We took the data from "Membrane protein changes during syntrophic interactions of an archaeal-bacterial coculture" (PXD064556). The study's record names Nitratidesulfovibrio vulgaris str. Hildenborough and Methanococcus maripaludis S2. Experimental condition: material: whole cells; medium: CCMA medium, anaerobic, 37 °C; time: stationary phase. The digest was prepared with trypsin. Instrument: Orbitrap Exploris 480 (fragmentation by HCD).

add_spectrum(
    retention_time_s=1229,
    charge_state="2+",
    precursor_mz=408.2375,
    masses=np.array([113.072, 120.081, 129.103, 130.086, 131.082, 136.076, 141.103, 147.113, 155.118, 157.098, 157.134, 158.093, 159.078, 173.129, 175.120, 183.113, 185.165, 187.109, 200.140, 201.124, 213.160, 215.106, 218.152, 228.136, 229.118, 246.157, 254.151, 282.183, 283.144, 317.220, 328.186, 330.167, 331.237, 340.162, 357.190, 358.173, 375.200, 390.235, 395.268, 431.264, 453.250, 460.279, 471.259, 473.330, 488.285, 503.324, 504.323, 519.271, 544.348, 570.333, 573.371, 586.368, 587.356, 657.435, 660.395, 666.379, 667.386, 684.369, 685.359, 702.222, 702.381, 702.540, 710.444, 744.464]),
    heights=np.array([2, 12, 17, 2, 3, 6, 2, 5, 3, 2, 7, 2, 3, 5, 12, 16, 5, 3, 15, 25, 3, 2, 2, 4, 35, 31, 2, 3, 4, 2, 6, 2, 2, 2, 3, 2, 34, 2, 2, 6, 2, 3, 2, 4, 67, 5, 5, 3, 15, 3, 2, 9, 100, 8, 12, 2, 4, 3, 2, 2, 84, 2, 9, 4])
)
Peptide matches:
1. LDVLEAR [99%]
Calculated monoisotopic mass: 814.4549 Da | Mass error: +6.8 ppm | Species: Nitratidesulfovibrio vulgaris | Order not shown by the fragments: none
Interpreted peaks: y1 at 175.12 | y2 at 246.16 | y3 at 375.20 | y4 at 488.29 | y5 at 587.36 | y6 at 702.38 | b2 at 229.12 | b3 at 328.19 | y1-NH3 at 158.09 | y3-H2O at 357.19 | y3-NH3 at 358.17 | y4-NH3 at 471.26 | y6-H2O at 684.37 | y6-NH3 at 685.36 | a2 at 201.12 | internal-VL-CO at 185.17 | internal-DV-CO at 187.11 | internal-VL at 213.16 | internal-DV at 215.11